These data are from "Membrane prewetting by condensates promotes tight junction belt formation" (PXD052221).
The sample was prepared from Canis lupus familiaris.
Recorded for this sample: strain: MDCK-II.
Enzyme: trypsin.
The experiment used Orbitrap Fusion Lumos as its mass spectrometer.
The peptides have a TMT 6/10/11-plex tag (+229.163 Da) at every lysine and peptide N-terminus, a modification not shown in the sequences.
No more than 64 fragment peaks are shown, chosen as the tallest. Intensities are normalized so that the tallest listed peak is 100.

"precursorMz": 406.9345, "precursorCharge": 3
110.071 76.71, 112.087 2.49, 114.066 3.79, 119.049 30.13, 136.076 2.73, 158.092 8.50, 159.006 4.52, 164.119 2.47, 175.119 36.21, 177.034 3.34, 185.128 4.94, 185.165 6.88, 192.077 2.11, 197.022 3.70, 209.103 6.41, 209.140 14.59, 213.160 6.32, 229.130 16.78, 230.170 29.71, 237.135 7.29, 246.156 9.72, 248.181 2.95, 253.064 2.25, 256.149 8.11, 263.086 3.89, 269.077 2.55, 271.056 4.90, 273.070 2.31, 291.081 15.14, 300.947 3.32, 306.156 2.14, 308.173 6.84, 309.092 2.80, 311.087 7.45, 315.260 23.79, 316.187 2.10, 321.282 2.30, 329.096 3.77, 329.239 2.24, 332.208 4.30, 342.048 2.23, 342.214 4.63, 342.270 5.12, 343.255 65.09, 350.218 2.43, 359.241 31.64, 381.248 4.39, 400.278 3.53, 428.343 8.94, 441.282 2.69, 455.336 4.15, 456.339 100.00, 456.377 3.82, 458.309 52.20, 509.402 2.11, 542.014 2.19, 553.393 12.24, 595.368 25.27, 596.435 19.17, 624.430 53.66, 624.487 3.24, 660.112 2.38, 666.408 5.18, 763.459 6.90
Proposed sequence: IIPAHVIAR
Reliability: 0.99
Formula: C54[13C]4H100N15[15N]O12 | Matched intensity: 81% | Cleavages seen: 8 of 8 | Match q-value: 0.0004 | Protein's organism: Canis lupus
Labelled peaks: 110.071 [immonium H] | 112.087 [immonium R-NH3] | 158.092 [y1-NH3] | 175.119 [y1] | 185.128 [int IA] | 185.165 [int VI-CO] | 209.103 [int AH] | 209.140 [int HV-CO] | 213.160 [int VI] | 229.130 [y2-NH3] | 230.170 [cleaved tag] | 237.135 [int HV] | 246.156 [y2] | 306.156 [int PAH] | 308.173 [int AHV] | 315.260 [a1] | 342.214 [y3-NH3] | 343.255 [b1] | 350.218 [int HVI] | 359.241 [y3] | 381.248 [b5++] | 428.343 [a2] | 441.282 [y4-NH3] | 456.339 [b2] | 458.309 [y4] | 553.393 [b3] | 595.368 [y5] | 596.435 [a4] | 624.430 [b4] | 666.408 [y6] | 763.459 [y7]